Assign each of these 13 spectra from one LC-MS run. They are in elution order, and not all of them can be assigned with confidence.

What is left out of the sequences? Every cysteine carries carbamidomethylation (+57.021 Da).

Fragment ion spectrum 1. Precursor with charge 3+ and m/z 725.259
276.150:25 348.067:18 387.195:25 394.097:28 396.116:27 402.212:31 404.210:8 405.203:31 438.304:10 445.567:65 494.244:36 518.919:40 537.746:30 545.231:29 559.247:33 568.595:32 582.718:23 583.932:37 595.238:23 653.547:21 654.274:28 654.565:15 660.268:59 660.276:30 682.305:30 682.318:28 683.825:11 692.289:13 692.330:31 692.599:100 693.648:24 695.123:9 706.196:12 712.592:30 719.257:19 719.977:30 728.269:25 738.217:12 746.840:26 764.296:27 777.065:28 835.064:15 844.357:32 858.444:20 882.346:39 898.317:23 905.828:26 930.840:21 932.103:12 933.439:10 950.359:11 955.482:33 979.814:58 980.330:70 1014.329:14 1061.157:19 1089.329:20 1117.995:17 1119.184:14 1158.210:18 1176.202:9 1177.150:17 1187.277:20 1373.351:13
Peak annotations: y2 = 276.150 | y3-17 = 387.195 | y3 = 404.210 | y9^2 = 494.244 | y16^3 = 653.547 | prec-98^3 = 692.599 | prec-18^3 = 719.257 | y13^2 = 764.296 | y8 = 858.444 | y16-98^2 = 930.840 | y16^2 = 979.814 | b17^2 = 1014.329 | b9-98 = 1089.329 | b9 = 1187.277 | b11 = 1373.351
First choice: SKPS[Phospho]S[Phospho]S[Phospho]EEDEGPGDKQEK [25%]

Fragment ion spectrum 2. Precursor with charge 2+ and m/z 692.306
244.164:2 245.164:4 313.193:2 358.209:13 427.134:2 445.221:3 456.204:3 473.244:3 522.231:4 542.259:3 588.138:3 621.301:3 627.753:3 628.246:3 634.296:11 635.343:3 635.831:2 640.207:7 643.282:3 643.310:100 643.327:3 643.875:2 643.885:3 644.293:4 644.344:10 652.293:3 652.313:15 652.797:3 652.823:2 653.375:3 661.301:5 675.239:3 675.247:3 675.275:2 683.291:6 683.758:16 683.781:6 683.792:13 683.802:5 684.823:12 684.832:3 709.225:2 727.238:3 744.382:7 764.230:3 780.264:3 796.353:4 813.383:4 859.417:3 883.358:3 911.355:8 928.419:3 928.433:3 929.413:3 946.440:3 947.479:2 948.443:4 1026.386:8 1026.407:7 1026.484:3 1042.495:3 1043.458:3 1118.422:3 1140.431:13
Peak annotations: y2 = 244.164 | y3 = 358.209 | y4-17 = 456.204 | y4 = 473.244 | b5 = 640.207 | prec-98^2 = 643.310 | prec-18^2 = 683.291 | prec-17^2 = 683.781 | b6-18 = 709.225 | b6 = 727.238 | y7 = 744.382 | b7-18 = 780.264 | b8-98 = 813.383 | y8 = 859.417 | b8 = 911.355 | b9-98 = 928.419 | y9-98 = 928.433 | b9 = 1026.386 | y9 = 1026.407 | b10 = 1140.431
First choice: RNSS[Phospho]DSAIDNPK [45%]; else RNS[Phospho]SDSAIDNPK [45%]
Protein's organism: Homo sapiens

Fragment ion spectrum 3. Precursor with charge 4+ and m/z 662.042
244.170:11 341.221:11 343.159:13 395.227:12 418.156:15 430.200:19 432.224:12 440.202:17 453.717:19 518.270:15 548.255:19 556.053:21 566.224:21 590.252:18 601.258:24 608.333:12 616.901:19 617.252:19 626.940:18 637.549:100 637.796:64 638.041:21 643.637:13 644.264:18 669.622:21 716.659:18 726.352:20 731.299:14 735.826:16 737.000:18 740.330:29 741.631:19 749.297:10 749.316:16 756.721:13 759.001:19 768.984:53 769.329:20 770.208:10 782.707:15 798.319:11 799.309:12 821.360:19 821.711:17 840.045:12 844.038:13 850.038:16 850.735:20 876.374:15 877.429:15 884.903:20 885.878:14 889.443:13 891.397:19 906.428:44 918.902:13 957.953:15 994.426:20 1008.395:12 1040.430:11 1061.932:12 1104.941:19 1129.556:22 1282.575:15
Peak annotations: y2 = 244.170 | y3 = 341.221 | b9-18^2 = 430.200 | y8^2 = 453.717 | internal PSDHE = 566.224 | y17^3 = 590.252 | prec-98^4 = 637.549 | prec-98^4 iso1 = 637.796 | prec-98^4 iso2 = 638.041 | b7-18 = 644.264 | b8-18 = 731.299 | b8 = 749.316 | y22^3 = 759.001 | b23^3 = 768.984 | y25^3 = 850.038 | y17-17^2 = 876.374 | y8 = 906.428 | b19^2 = 918.902
First choice: PSGEGSFSKPGDGGS[Phospho]PSKPSDHEPPK [20%]; else PSGEGSFSKPGDGGSPS[Phospho]KPSDHEPPK [10%]; else PS[Phospho]GEGSFSKPGDGGSPSKPSDHEPPK [5%]; else PSGEGS[Phospho]FSKPGDGGSPSKPSDHEPPK [5%]

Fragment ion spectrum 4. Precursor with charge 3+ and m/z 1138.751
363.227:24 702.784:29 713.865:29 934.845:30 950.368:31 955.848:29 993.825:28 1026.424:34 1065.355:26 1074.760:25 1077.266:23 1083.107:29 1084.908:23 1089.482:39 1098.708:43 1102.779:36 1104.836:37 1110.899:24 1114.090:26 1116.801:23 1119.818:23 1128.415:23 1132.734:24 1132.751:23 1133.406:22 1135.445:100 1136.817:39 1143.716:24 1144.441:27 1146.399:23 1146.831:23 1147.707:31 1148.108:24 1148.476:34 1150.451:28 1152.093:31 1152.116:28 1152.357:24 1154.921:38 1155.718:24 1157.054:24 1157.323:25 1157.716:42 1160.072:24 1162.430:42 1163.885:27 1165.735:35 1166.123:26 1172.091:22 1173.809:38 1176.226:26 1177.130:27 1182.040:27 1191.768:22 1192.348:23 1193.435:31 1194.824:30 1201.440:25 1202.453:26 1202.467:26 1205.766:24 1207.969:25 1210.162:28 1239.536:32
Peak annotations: none
First choice: no peptide assigned

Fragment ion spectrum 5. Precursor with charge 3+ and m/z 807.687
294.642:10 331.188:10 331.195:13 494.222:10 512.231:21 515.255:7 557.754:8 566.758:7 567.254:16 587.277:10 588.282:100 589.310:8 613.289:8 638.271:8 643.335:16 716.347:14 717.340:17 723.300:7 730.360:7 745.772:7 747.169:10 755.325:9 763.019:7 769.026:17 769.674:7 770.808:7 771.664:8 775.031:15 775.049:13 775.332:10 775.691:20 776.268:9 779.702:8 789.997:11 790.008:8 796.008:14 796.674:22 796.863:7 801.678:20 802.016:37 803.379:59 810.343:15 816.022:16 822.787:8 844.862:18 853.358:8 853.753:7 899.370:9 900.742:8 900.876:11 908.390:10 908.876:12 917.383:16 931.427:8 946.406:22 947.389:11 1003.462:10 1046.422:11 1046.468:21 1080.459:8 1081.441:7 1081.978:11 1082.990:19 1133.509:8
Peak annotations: y5^2 = 294.642 | y3 = 331.195 | b5-18 = 512.231 | y10-18^2 = 557.754 | y10^2 = 566.758 | y5 = 588.282 | b6 = 643.335 | y6 = 716.347 | b7 = 730.360 | prec-98^3 = 775.031 | prec-18^3 = 801.678 | prec-17^3 = 802.016 | y7 = 803.379 | b16^2 = 853.358 | b17-18^2 = 908.390 | b17-17^2 = 908.876 | b17^2 = 917.383 | y8 = 931.427 | y17^2 = 946.406 | y19^2 = 1046.468 | b20-18^2 = 1080.459 | y20^2 = 1081.978
First choice: EEASLLSHS[Phospho]PGTSNQSQPCSPK [55%]; else EEASLLSHSPGTS[Phospho]NQSQPCSPK [25%]; else EEASLLS[Phospho]HSPGTSNQSQPCSPK [10%]; else EEASLLSHSPGT[Phospho]SNQSQPCSPK [5%]
Protein's organism: Homo sapiens

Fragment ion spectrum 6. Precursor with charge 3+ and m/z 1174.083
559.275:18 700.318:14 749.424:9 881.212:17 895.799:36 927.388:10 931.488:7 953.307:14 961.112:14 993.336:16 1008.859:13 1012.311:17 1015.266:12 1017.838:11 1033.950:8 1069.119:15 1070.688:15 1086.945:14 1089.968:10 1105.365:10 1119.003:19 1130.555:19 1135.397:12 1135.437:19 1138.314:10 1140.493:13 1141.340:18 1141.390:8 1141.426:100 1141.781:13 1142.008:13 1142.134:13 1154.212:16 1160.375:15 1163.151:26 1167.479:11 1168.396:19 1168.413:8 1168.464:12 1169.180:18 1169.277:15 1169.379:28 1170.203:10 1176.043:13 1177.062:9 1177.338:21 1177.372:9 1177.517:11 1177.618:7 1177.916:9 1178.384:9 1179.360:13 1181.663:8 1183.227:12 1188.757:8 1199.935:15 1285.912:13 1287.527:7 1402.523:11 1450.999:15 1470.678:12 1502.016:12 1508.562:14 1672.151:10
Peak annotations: y13^2 = 895.799 | y14^2 = 953.307 | y7 = 993.336 | y15^2 = 1017.838 | y8-17 = 1105.365 | b18^2 = 1135.397 | prec-98^3 = 1141.426 | prec-17^3 = 1168.413 | b19^2 = 1199.935 | b23^2 = 1450.999 | y11 = 1508.562
First choice: VLDEEGS[Phospho]EREFDEDS[Phospho]DEKEEEEDTY[Phospho]EK [70%]

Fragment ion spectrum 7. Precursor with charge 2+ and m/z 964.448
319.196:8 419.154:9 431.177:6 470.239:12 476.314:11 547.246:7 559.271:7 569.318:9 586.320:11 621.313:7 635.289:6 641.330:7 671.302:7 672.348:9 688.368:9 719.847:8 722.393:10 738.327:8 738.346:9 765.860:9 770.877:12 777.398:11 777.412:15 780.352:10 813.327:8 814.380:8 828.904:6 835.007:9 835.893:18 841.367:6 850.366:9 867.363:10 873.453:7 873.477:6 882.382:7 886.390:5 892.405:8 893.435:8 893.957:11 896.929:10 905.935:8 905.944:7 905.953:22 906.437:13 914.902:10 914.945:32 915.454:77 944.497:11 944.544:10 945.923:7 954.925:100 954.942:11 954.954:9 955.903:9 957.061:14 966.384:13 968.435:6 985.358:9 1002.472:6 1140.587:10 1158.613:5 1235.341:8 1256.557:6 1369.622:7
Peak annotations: y3 = 319.196 | b5 = 559.271 | y6-98 = 586.320 | b6 = 672.348 | y7 = 813.327 | y15-17^2 = 841.367 | b16-18^2 = 882.382 | prec-98^2 = 915.454 | b9 = 1002.472 | y11 = 1256.557 | y12 = 1369.622
First choice: KTEAELSQDLETS[Phospho]PTAK [50%]; else KTEAELSQDLET[Phospho]SPTAK [15%]

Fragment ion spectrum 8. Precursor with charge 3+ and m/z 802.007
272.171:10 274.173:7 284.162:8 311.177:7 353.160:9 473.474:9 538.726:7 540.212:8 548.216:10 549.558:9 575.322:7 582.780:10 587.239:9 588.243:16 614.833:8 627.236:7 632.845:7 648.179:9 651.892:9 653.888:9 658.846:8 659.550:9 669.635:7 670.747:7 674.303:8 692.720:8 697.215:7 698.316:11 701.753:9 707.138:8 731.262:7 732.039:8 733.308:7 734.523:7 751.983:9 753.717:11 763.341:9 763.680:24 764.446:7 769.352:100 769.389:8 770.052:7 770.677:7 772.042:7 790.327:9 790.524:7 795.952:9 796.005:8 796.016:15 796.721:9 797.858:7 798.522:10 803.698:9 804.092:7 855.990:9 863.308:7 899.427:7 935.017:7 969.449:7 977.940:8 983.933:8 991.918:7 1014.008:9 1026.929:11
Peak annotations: y2 = 272.171 | y9^2 = 538.726 | y10^2 = 587.239 | y11^2 = 670.747 | prec-98^3 = 769.352 | prec-18^3 = 796.005 | y7 = 863.308 | y18-98^2 = 977.940 | y18^2 = 1026.929
First choice: VDHGAEIITQS[Phospho]PGRS[Phospho]SVAS[Phospho]PR [25%]; else VDHGAEIITQS[Phospho]PGRSS[Phospho]VAS[Phospho]PR [20%]; else VDHGAEIITQS[Phospho]PGRS[Phospho]S[Phospho]VASPR [5%]

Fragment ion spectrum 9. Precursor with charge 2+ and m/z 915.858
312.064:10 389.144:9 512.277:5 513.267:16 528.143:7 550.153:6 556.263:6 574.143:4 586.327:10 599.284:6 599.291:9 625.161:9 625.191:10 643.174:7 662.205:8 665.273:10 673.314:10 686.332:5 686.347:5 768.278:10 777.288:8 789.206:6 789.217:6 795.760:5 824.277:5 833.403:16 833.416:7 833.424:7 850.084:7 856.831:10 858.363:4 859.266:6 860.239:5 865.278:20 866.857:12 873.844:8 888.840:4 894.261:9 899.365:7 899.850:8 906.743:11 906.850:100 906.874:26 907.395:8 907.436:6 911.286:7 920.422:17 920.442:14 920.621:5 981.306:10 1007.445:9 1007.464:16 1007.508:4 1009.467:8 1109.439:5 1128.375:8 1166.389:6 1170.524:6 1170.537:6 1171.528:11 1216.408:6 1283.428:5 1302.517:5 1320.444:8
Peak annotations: b4 = 574.143 | y5 = 599.291 | b5-18 = 643.174 | y6 = 686.332 | b13-18^2 = 768.278 | b13^2 = 777.288 | y7 = 833.403 | prec-98^2 = 866.857 | b7-17 = 894.261 | prec-18^2 = 906.850 | b7 = 911.286 | y8 = 920.422 | b8-17 = 981.306 | y9 = 1007.464 | b9-17 = 1128.375 | y10 = 1170.524
First choice: ENY[Phospho]SSYSSFSSPHMK [55%]; else ENYS[Phospho]SYSSFSSPHMK [20%]; else ENYSS[Phospho]YSSFSSPHMK [20%]
Protein's organism: Homo sapiens

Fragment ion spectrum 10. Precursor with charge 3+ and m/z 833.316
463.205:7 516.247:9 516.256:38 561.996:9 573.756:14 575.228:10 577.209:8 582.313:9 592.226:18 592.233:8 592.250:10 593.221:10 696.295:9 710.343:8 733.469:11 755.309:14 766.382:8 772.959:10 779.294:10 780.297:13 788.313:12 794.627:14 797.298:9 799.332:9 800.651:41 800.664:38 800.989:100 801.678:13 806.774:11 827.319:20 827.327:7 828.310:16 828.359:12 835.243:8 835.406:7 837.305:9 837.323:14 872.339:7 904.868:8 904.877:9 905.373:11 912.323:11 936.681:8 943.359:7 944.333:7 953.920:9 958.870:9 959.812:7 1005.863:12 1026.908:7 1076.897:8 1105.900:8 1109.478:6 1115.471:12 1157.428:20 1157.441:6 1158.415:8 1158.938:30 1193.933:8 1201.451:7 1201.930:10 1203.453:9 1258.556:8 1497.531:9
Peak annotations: y8^2 = 516.247 | y9^2 = 573.756 | b5 = 592.226 | y6 = 766.382 | y12^2 = 779.294 | prec-98^3 = 800.651 | prec-98^3 iso1 = 800.989 | prec-18^3 = 827.319 | y13-17^2 = 828.310 | y14^2 = 872.339 | y15-98^2 = 904.868 | y15-98^2 iso1 = 905.373 | b16^2 = 959.812 | y17-98^2 = 1026.908 | y18^2 = 1157.428 | y10-17 = 1258.556 | b13-98 = 1497.531
First choice: PSYDEYADS[Phospho]DEDQHDAYLER [95%]
Modified residues: phosphorylation on S9
Protein's organism: Homo sapiens
Peptide ends: one end was not made by the enzyme
Residues the ladder does not order: P1-S2, Y3-E5, A7-D8, S9-E11, Q13-H14, D15-A16, Y17-R20

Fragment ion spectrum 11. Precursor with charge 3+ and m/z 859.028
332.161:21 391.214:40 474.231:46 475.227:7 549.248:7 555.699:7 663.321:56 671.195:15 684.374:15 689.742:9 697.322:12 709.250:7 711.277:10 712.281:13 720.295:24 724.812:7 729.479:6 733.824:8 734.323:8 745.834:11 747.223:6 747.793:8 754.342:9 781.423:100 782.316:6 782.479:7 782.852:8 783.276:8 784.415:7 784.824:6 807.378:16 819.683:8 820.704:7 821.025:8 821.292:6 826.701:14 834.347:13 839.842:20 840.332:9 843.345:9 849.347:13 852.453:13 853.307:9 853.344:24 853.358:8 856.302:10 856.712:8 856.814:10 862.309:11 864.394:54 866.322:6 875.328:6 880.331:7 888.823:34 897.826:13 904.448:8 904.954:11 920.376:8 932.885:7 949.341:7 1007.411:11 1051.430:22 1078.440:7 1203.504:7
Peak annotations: y7^2 = 391.214 | y4 = 474.231 | b10-98^2 = 555.699 | b5-98 = 671.195 | y6 = 684.374 | b12^2 = 689.742 | b13-18^2 = 709.250 | y7 = 781.423 | y8 = 852.453 | b16-18^2 = 853.307 | prec-17^3 = 853.344 | b16^2 = 862.309 | b17-18^2 = 888.823 | b17^2 = 897.826 | b20^2 = 1051.430
First choice: S[Phospho]RS[Phospho]PT[Phospho]PPSSAGLGSNSAPPIPDSR [50%]; else S[Phospho]RS[Phospho]PTPPSS[Phospho]AGLGSNSAPPIPDSR [5%]; else S[Phospho]RS[Phospho]PTPPS[Phospho]SAGLGSNSAPPIPDSR [5%]

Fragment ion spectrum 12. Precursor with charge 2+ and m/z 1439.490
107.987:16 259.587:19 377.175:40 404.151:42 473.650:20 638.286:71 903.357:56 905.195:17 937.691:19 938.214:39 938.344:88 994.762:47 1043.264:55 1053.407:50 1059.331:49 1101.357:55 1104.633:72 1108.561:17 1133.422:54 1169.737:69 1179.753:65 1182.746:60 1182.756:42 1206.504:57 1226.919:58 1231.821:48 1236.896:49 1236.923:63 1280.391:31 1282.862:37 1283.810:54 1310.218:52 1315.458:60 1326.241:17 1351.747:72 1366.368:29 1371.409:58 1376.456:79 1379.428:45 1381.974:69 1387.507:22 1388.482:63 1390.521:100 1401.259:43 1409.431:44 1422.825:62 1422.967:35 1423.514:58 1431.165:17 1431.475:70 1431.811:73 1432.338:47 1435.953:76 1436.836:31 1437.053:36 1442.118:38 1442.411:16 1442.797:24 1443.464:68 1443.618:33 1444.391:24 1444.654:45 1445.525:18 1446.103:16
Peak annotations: y3 = 377.175 | y6 = 638.286 | b10 = 903.357 | y8 = 938.344 | b12 = 1133.422 | y21^2 = 1236.896 | b13 = 1376.456 | y12 = 1387.507 | prec-98^2 = 1390.521
First choice: GAYGGGYGGYDDY[Phospho]N[Deamidated]GYNDGY[Phospho]GFGSDR [45%]; else GAYGGGYGGYDDY[Phospho]NGYNDGY[Phospho]GFGSDR via the M+1 peak [15%]

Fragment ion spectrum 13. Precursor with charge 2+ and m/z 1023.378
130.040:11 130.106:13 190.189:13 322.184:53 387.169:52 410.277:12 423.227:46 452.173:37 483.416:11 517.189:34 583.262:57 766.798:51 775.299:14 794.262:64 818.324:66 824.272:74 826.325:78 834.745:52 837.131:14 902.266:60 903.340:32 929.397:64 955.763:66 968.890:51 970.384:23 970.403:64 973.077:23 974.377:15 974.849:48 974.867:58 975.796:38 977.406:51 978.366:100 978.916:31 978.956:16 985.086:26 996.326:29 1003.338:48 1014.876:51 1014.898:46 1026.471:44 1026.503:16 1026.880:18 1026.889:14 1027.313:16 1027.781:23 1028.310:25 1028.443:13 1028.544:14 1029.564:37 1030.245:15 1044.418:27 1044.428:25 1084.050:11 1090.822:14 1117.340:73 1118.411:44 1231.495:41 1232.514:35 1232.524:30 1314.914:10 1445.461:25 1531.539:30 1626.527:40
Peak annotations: y2 = 322.184 | y3 = 423.227 | y4 = 583.262 | y7 = 929.397 | prec-98^2 = 974.377 | y15^2 = 974.849 | prec-17^2 = 1014.876 | y8 = 1044.428 | b9 = 1117.340 | b12-18 = 1445.461
First choice: PSSDEGY[Phospho]WDCSVCTFR [50%]

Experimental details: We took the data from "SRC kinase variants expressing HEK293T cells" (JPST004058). Derived from Homo sapiens. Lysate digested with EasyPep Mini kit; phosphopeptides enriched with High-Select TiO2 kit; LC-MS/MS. Sample details: strain: HEK293T; material: cell lysate; extract: TiO2 phosphopeptide enrichment. Digestion: trypsin.